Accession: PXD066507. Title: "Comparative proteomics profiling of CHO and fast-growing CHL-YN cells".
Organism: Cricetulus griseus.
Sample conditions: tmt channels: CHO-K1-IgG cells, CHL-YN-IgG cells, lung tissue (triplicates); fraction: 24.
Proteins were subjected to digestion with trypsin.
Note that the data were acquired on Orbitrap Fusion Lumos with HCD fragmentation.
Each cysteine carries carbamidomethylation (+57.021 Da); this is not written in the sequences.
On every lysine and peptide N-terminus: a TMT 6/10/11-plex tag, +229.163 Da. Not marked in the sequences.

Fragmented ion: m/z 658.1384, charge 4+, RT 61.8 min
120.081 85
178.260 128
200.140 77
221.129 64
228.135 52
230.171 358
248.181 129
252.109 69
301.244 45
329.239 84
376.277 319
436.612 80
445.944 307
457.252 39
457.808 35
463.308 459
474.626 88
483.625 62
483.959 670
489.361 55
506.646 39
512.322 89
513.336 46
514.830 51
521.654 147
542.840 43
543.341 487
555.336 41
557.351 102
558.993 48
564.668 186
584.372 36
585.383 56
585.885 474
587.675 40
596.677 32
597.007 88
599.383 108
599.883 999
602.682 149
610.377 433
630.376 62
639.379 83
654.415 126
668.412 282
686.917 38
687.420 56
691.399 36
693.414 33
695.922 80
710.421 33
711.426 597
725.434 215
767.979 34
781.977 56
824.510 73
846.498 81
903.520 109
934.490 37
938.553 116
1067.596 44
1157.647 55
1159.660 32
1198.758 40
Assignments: {"y1": 376.277, "y2": 463.308, "y3": 610.377, "y4": 711.426, "y5": 824.510, "y6": 938.553, "y7": 1067.596, "b1": 329.239, "b3": 557.351, "b4++": 457.808, "b5++": 514.830, "b6++": 543.341, "b7": 1198.758, "b7++": 599.883, "b8++": 668.412, "b8+++": 445.944, "b9++": 725.434, "b9+++": 483.959, "b10++": 781.977, "b10+++": 521.654, "b11++": 846.498, "b11+++": 564.668, "b12++": 903.520, "b12+++": 602.682, "y4-H2O": 693.414, "a1": 301.244, "internal-NL-CO": 200.140, "internal-NL": 228.135, "internal-HN": 252.109, "imm. F": 120.081, "intact tag": 230.171}
Putative peptide: VIDKNGIHNLENITFSK (99%)
PTMs: only the fixed ones
Formula: C110[13C]12H200N27[15N]3O33
Calculated mass: 2628.5208 Da
Precursor mass error: +1.4 ppm
Backbone bonds with an ion: 15 of 16
Protein match: Proteasome subunit beta (Psmb2, G3H9V0)
Position in protein: 182-198
Measured neutral mass: 2628.524 Da